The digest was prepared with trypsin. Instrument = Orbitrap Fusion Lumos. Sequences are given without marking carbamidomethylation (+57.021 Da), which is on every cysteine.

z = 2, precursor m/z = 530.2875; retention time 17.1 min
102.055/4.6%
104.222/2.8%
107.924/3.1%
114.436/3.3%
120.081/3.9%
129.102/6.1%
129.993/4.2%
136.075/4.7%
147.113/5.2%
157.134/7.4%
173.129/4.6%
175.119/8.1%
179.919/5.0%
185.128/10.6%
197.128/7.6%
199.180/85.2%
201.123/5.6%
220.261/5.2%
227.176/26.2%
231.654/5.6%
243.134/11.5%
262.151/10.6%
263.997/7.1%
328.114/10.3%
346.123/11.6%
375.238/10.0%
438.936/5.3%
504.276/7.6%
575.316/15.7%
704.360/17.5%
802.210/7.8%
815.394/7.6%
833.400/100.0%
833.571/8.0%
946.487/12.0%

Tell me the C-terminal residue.
R, that is, arginine.

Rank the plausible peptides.
- LIEEAEISR | almost certain

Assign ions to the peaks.
102.055,immonium E
173.129,int IS-CO
175.119,y1
199.180,a2
201.123,int IS
227.176,b2
243.134,int IE
262.151,y2
375.238,y3
504.276,y4
575.316,y5
704.360,y6
815.394,y7-H2O
833.400,y7
946.487,y8

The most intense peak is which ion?
The identity of the m/z 833.400 peak is y7: the last 7 residues (EEAEISR), charge 1+.

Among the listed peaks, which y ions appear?
y1, y2, y3, y4, y5, y6, y7 and y8.

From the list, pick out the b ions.
b2.